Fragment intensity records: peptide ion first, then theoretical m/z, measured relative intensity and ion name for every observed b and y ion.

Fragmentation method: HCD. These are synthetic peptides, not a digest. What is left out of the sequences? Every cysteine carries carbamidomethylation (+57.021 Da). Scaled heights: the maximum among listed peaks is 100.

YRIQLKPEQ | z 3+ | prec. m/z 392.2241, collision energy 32
147.08 30 y1+
320.17 100 b2+
373.17 41 y3+
433.26 35 b3+
450.28 49 b7++
501.27 17 y4+
506.30 12 y8++
514.80 10 b8++
561.31 51 b4+
614.35 10 y5+
674.40 55 b5+
802.49 55 b6+

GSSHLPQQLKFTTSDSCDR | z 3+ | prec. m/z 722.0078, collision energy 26
369.15 20 b4+
482.24 50 b5+
537.21 10 y4+
612.33 20 b11++
739.27 10 y6+
840.32 20 y7+
841.89 100 y14++
898.44 20 y15++
941.36 30 y8+
948.49 20 b9+
1088.43 30 y9+

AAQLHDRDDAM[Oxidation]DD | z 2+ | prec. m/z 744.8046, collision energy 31
143.08 15 b2+
249.07 23 y2+
271.14 95 b3+
396.11 23 y3+
511.74 51 b9++
521.28 36 b5+
547.25 72 b10++
553.20 23 y9++
609.74 23 y10++
620.77 74 b11++
673.77 23 y11++
678.29 100 b12++
709.29 38 y12++
853.30 18 y7+
968.33 56 y8+
1022.47 46 b9+
1093.50 44 b10+
1105.39 74 y9+
1218.47 36 y10+

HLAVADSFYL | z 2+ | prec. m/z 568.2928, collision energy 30
132.10 31 y1+
251.15 20 b2+
295.17 67 y2+
322.19 12 b3+
421.26 16 b4+
492.29 10 b5+
607.32 20 b6+
694.35 55 b7+
841.42 100 b8+
1004.48 15 b9+

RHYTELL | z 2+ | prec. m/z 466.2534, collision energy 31
132.10 32 y1+
245.19 12 y2+
279.64 13 b4++
294.17 9 b2+
344.16 22 b5++
400.71 5 b6++
457.23 10 b3+
558.28 10 b4+
687.32 100 b5+
800.40 21 b6+

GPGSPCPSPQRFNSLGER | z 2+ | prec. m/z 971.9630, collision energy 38
155.08 31 b2+
175.12 100 y1+
212.10 23 b3+
299.14 36 b4+
361.18 22 y3+
474.27 17 y4+
556.22 13 b6+
561.30 19 y5+
602.32 4 y10++
675.34 20 y6+
694.36 30 y12++
822.41 24 y7+
822.90 46 y14++
866.42 7 y15++
894.93 14 y16++
943.45 7 y17++
1121.52 5 b11+
1768.81 6 b17+

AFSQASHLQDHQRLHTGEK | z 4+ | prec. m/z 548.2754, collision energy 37
147.11 58 y1+
219.11 47 b2+
276.16 13 y2+
333.18 35 y3+
434.22 48 y4+
533.61 40 y13+++
553.30 100 y9++
562.62 30 y14+++
571.28 18 y5+
586.29 32 b15+++
610.81 22 y10++
658.00 45 y17+++
674.84 35 y11++
684.37 13 y6+
731.38 64 y12++
799.91 52 y13++
840.47 13 y7+
843.43 60 y14++
878.93 81 b15++
968.53 22 y8+
1105.59 30 y9+
1220.61 14 y10+
1348.67 16 y11+
1461.76 9 y12+

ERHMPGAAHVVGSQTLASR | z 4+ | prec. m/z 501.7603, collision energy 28
175.12 8 y1+
212.11 4 b3++
223.64 5 y4++
262.15 14 y2+
274.16 1 y5++
277.63 5 b4++
286.15 3 b2+
329.82 11 b9+++
333.19 100 y3+
362.85 11 b10+++
390.18 4 b7++
395.87 5 b11+++
409.23 2 y12+++
414.88 7 b12+++
423.21 27 b3+
425.70 4 b8++
443.89 8 b13+++
446.27 58 y4+
459.75 1 y9++
484.26 6 y15+++
486.57 7 b14+++
494.23 66 b9++
520.26 7 b15+++
543.77 38 b10++
547.32 59 y5+
554.25 25 b4+
593.30 21 b11++
621.81 15 b12++
665.33 24 b13++
675.38 3 y6+
725.89 13 y15++
729.36 29 b14++
779.36 3 b7+
779.88 14 b15++
819.43 22 y8+
850.40 11 b8+
918.50 8 y9+
987.46 2 b9+
1017.57 2 y10+

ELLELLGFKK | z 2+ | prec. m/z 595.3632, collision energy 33
147.11 19 y1+
243.13 100 b2+
275.21 19 y2+
356.22 24 b3+
417.76 4 y7++
422.28 8 y3+
474.30 33 y8++
479.30 58 y4+
485.26 13 b4+
530.84 11 y9++
592.38 51 y5+
598.34 6 b5+
705.47 58 y6+
711.43 1 b6+
834.51 67 y7+
947.59 67 y8+
1043.61 1 b9+
1060.68 2 y9+

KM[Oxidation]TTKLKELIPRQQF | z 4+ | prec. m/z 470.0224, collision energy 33
166.09 45 y1+
276.14 9 b2+
338.18 13 y5++
360.21 2 b6++
363.88 5 b9+++
377.19 2 b3+
401.58 2 b10+++
424.26 12 b7++
467.29 3 y11+++
478.23 4 b4+
485.96 8 b12+++
488.78 15 b8++
528.65 11 b13+++
534.65 9 y13+++
545.32 66 b9++
571.33 16 b14+++
578.30 6 y4+
601.86 14 b10++
606.33 5 b5+
675.36 100 y5+
719.41 6 b6+
728.44 2 b12++
792.47 3 b13++
847.51 2 b7+

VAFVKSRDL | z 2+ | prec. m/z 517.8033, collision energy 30
132.10 4 y1+
171.11 25 b2+
309.68 5 y5++
318.18 40 b3+
359.22 11 y6++
394.74 4 b7++
403.23 4 y3+
417.25 5 b4+
432.75 100 y7++
452.26 13 b8++
468.27 73 y8++
490.26 33 y4+
618.36 67 y5+
717.43 42 y6+
864.49 35 y7+
935.53 9 y8+

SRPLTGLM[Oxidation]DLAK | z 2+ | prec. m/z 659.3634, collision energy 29
147.11 70 y1+
218.15 61 y2+
244.14 55 b2+
331.23 30 y3+
494.25 55 b9++
864.45 15 y8+
872.47 19 b8+
987.49 100 b9+
1074.59 53 y10+
1100.58 19 b10+
1171.61 67 b11+